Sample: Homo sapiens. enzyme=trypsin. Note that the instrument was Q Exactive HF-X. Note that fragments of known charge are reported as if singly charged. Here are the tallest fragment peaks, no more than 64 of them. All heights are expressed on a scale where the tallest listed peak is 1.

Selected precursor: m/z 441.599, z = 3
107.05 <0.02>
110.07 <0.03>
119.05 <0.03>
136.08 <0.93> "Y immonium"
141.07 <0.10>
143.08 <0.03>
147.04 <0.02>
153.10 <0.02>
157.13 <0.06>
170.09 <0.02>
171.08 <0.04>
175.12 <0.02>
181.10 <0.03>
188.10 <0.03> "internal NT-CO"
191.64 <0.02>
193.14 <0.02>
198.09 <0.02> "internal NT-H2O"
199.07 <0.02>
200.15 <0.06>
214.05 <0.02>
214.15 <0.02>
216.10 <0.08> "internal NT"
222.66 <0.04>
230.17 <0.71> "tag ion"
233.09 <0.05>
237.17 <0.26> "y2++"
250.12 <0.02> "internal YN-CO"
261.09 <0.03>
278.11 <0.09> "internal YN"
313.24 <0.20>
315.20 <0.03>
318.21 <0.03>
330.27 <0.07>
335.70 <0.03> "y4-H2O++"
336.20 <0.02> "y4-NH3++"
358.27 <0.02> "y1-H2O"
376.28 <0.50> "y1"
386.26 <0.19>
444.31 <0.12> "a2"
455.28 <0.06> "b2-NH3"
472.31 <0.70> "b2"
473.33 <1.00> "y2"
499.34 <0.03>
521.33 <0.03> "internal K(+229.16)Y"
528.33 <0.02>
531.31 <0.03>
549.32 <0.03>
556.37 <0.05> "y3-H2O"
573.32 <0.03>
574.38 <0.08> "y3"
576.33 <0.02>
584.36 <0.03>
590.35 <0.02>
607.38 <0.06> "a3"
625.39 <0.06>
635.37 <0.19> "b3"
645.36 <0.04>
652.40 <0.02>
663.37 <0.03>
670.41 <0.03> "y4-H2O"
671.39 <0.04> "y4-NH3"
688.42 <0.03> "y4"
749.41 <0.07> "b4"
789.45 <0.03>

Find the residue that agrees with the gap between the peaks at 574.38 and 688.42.
It works out to 114.04, which fits asparagine (N) (residue mass 114.04).

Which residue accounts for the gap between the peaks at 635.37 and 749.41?
A gap of 114.04 fits asparagine (N), residue mass 114.04.

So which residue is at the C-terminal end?
The residue is lysine (K).

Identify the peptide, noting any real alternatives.
NK(+229.16)YNTPK(+229.16) (prob. 0.98)

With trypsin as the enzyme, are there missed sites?
1 altogether: after K2.